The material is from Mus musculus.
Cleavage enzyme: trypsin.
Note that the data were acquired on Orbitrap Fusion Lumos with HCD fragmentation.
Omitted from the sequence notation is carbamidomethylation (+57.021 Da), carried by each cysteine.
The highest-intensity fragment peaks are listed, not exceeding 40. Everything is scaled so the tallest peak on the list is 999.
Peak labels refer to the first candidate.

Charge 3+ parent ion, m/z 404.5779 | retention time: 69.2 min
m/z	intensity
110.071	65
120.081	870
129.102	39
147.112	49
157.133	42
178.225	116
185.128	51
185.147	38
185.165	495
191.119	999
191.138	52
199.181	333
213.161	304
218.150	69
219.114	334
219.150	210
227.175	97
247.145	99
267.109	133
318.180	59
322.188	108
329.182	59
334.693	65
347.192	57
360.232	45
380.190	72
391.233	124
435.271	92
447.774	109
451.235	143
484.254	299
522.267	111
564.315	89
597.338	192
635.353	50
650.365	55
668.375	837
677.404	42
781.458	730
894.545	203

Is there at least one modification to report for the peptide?
No reportable modification.

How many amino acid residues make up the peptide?
A total of 11 residues.

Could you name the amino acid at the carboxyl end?
K = lysine.

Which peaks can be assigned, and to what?
y1 +K: 147.11
y2 +A: 218.15
y3 +E: 347.19
y4 +H: 484.25
y5 +L: 597.34
y6 +A: 668.38
y6^2: 334.69
y7 +I: 781.46
y7^2: 391.23
y8 +L: 894.55
y8^2: 447.77
b2 +AF: 219.11
b3 +V: 318.18
y1-18: 129.10
y3-18: 329.18
y6-18: 650.37
a2: 191.12
internal-IA-28: 157.13
internal-IA: 185.13
internal-VL-28: 185.17
internal-LI-28: 199.18
internal-VL: 213.16
internal-FV-28: 219.15
internal-LI: 227.18
internal-FV: 247.15
internal-HE: 267.11
internal-ALH: 322.19
internal-FVL: 360.23
internal-IALH: 435.27
internal-ALHE: 451.24
imm(H): 110.07
imm(F): 120.08

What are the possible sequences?
#1 AFVLIALHEAK (99%)

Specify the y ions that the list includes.
y1, y2, y3, y4, y5, y6, y7 and y8.

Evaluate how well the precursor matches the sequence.
That is an error of +3.7 ppm, since the calculated m/z is 404.5764.

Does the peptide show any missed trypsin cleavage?
Missed sites: 0.